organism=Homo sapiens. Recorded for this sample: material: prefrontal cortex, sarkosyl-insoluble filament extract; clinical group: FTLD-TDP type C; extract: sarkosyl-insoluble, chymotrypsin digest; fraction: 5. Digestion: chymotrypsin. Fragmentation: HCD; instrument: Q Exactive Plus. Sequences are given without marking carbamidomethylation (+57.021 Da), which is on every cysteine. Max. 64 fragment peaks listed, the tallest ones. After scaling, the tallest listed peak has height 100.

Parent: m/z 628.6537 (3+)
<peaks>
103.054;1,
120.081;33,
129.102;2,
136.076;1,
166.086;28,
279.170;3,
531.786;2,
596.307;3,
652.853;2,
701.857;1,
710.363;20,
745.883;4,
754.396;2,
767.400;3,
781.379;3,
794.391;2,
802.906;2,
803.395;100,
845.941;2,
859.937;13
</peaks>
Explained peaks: 803.395 [b14^2+]; 120.081 [imm. F]; 166.086 [y1]; 710.363 [b12^2+]; 859.937 [b15^2+]; 745.883 [b13^2+]; 596.307 [b10^2+]; 279.170 [y2]; 794.391 [b14-H2O^2+]; 652.853 [b11^2+]; 531.786 [b9^2+]
Call: TSITRARFEELN(deam)ADLF
Probability correct: 90%
Mods: deamidation on N12
Chemical formula: C83H130N22O28
Monoisotopic mass: 1882.9425 Da
Mass error: -1.7 ppm
Matched intensity: 92%
Cleavages seen: 7 of 15
Order not shown by the fragments: T1-E9